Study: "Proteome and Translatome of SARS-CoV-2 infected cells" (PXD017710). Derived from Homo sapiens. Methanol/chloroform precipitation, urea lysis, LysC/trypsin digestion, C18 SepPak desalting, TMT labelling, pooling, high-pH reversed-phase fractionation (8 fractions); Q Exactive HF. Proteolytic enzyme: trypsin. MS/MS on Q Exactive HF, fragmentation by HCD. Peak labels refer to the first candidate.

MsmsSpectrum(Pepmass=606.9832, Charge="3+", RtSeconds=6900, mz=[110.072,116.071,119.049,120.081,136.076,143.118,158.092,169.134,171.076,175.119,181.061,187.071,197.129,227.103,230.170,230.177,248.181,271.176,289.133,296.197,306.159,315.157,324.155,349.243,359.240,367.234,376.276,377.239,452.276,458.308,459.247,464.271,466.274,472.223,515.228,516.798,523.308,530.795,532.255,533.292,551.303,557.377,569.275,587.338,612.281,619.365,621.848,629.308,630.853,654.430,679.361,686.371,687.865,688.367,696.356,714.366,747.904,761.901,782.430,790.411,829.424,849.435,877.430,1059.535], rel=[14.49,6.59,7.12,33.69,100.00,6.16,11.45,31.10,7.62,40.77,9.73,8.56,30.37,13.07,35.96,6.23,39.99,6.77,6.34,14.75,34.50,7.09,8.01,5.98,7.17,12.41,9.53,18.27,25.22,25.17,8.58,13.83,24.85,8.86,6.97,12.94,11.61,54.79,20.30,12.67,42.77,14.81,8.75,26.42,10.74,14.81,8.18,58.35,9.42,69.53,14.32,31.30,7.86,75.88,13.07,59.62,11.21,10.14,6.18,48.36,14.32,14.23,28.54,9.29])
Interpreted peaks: y1 at 175.12, y2 at 306.16, y4 at 532.26, y5 at 629.31, y5^2 at 315.16, y7 at 829.42, b1 at 377.24, b2 at 464.27, b3 at 551.30, b4 at 714.37, b5 at 877.43, y1-NH3 at 158.09, y2-NH3 at 289.13, y4-NH3 at 515.23, y5-NH3 at 612.28, b3-H2O at 533.29, b4-H2O at 696.36, b7-H2O at 1059.54, a1 at 349.24, a3 at 523.31, a4 at 686.37, a5 at 849.44, internal PE at 227.10, internal PPE at 324.16, F immonium at 120.08, Y immonium at 136.08, intact tag at 230.17
Proposed peptide: [+229.1629]-FSSYYLSLPPEMR (near certain, 99%)
Modified residues: a TMT 6/10/11-plex tag on the N-terminus
Molecular formula: C82[13C]4H128N17[15N]O23S
Calculated monoisotopic mass: 1817.9225 Da
Matched intensity: 48%
Bond coverage: 10 of 12
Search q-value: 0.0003
Species: Homo sapiens
Neutral mass: 1817.928 Da
Stretches of unproven order: S7-L8, P10-E11